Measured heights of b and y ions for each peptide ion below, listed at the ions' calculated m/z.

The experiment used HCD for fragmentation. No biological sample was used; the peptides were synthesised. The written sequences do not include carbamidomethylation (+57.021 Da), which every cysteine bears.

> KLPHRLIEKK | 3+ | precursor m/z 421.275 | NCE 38
#1 147.113[100] = y1
#2 238.653[6] = b4++
#3 242.186[17] = b2
#4 275.208[50] = y2
#5 404.250[11] = y3
#6 462.293[33] = y7++
#7 476.298[17] = b4
#8 510.819[83] = y8++
#9 786.520[22] = y6
#10 923.578[39] = y7
#11 987.610[11] = b8
#12 1020.631[11] = y8

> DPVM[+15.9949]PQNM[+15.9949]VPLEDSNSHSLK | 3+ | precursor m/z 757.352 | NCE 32
#1 147.113[7] = y1
#2 213.087[8] = b2
#3 260.197[3] = y2
#4 312.155[16] = b3
#5 347.229[6] = y3
#6 459.191[29] = b4
#7 484.288[4] = y4
#8 508.736[2] = y9++
#9 565.278[4] = y10++
#10 571.320[6] = y5
#11 613.804[27] = y11++
#12 684.302[10] = b6
#13 685.363[4] = y6
#14 772.395[15] = y7
#15 798.345[34] = b7
#16 857.907[2] = y15++
#17 887.422[21] = y8
#18 906.433[11] = y16++
#19 945.380[18] = b8
#20 1016.464[24] = y9
#21 1044.449[8] = b9
#22 1062.472[6] = b19++
#23 1129.548[15] = y10
#24 1226.601[100] = y11
#25 1325.670[4] = y12

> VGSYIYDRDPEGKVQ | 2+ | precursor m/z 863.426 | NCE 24
#1 147.076[3] = y1
#2 244.129[3] = b3
#3 246.145[8] = y2
#4 374.240[3] = y3
#5 407.193[4] = b4
#6 431.261[10] = y4
#7 520.277[6] = b5
#8 603.791[1] = y10++
#9 648.299[1] = b11++
#10 657.357[33] = y6
#11 660.333[2] = y11++
#12 683.340[2] = b6
#13 740.857[42] = b13++
#14 741.865[3] = y12++
#15 772.384[2] = y7
#16 785.381[5] = y13++
#17 790.391[100] = b14++
#18 798.367[8] = b7
#19 813.892[5] = y14++
#20 928.485[9] = y8
#21 954.468[3] = b8
#22 1043.512[4] = y9
#23 1069.495[37] = b9
#24 1206.575[10] = y10
#25 1295.590[11] = b11
#26 1319.659[3] = y11
#27 1352.612[6] = b12
#28 1480.707[6] = b13